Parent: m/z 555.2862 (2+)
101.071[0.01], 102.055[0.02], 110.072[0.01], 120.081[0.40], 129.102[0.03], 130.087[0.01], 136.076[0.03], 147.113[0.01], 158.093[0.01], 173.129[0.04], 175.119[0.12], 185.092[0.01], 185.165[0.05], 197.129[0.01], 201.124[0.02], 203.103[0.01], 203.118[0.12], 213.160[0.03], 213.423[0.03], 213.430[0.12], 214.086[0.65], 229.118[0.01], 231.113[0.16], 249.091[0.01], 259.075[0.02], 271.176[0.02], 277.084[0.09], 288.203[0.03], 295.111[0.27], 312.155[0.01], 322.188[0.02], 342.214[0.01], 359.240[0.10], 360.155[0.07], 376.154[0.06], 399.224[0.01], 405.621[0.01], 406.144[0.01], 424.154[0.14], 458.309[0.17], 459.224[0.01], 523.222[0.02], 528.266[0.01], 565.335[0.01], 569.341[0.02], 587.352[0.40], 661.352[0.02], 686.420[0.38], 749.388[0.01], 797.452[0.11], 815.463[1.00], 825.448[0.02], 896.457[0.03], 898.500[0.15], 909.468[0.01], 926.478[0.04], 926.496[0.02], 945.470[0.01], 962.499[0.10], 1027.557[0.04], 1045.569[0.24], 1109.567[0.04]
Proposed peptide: FM(+15.99)EVEVAIR (99%)
Modifications: oxidation on M2
Molecular formula: C49H80N12O15S
Calculated monoisotopic mass: 1108.5587 Da
Precursor error: -0.8 ppm
Cleavages seen: 8 of 8
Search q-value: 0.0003
Protein: Exportin-T (XPOT, O43592)
Location: 443-451
Organism: Homo sapiens
Precursor neutral mass: 1108.558 Da
Order not fixed by the main ion series: none
Ions assigned:
mz,ion
815.463,y7
120.081,immonium F
587.352,y5
686.420,y6
295.111,b2
458.309,y4
231.113,b2-64
898.500,y8-64
424.154,b3
175.119,y1
797.452,y7-18
359.240,y3
962.499,y8
277.084,internal M(+15.99)E
360.155,b3-64
376.154,internal M(+15.99)EV
1109.567,precursor
288.203,y2
201.124,internal EV-28
569.341,y5-18
102.055,immonium E
523.222,b4
259.075,internal M(+15.99)E-18
271.176,y2-17
249.091,internal M(+15.99)E-28
342.214,y3-17
406.144,b3-18
229.118,internal EV
945.470,y8-17
459.224,b4-64
399.224,internal VEVA
158.093,y1-17

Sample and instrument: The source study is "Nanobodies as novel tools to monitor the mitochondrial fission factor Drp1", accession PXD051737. Source organism: Homo sapiens. Sample conditions: strain: HEK293; material: cell lysate pull-down (bound fraction); extract: nanotrap immunoprecipitation. The protein sample was treated with trypsin for digestion. Instrument | Q Exactive HF. The peak lists were processed by MaxQuant, which moves fragments of known charge to their 1+ m/z.